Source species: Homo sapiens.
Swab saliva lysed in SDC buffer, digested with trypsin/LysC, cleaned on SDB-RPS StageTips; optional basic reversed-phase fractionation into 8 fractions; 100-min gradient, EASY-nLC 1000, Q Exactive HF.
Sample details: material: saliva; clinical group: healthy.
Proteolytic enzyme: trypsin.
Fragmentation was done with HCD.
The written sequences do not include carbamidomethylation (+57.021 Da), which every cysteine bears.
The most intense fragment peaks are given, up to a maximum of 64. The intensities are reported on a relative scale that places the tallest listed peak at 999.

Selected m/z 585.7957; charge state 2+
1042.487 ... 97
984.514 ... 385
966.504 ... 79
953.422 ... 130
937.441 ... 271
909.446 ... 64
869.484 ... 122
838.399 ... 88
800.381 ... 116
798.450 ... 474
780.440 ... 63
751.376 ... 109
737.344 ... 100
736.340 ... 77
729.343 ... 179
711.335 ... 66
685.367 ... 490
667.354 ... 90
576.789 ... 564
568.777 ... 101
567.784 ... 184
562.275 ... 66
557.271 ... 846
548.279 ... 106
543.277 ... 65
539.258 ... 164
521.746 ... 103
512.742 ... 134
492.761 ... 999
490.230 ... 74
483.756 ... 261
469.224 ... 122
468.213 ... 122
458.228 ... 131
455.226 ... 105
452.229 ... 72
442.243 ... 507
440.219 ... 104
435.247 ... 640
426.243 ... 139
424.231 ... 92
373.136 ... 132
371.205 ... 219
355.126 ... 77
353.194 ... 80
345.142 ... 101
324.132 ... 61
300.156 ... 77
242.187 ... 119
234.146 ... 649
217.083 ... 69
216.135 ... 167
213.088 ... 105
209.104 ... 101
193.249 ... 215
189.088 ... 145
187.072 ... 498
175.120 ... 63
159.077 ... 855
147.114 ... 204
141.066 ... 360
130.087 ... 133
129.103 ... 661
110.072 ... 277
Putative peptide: GEN[+0.9840]ALKDAHSK - very strong, 99%
Mods: deamidation on N3; Species: Homo sapiens; Residues the ladder does not order: G1-E2
Labelled peaks: H immonium (110.072) | y1-H2O+ (129.103) | y1-NH3+ (130.087) | y1+ (147.114) | a2+ (159.077) | b2+ (187.072) | AH internal (209.104) | y2-H2O+ (216.135) | y2+ (234.146) | LK internal (242.187) | N[+0.9840]AL internal (300.156) | DAH internal (324.132) | a4+ (345.142) | y3-H2O+ (353.194) | b4-H2O+ (355.126) | y3+ (371.205) | b4+ (373.136) | y4-H2O+ (424.231) | y8-H2O++ (426.243) | y8++ (435.247) | y4+ (442.243) | KDAH internal (452.229) | b5-H2O+ (468.213) | b9++ (469.224) | y9-H2O++ (483.756) | y9++ (492.761) | b10++ (512.742) | y5-H2O+ (539.258) | y10-H2O++ (548.279) | y5+ (557.271) | parent-H2O++ (576.789) | y6-H2O+ (667.354) | y6+ (685.367) | b7-H2O+ (711.335) | b7+ (729.343) | y7-H2O+ (780.440) | y7+ (798.450) | b8+ (800.381) | y8+ (869.484) | a9+ (909.446) | b9+ (937.441) | y9-H2O+ (966.504) | y9+ (984.514)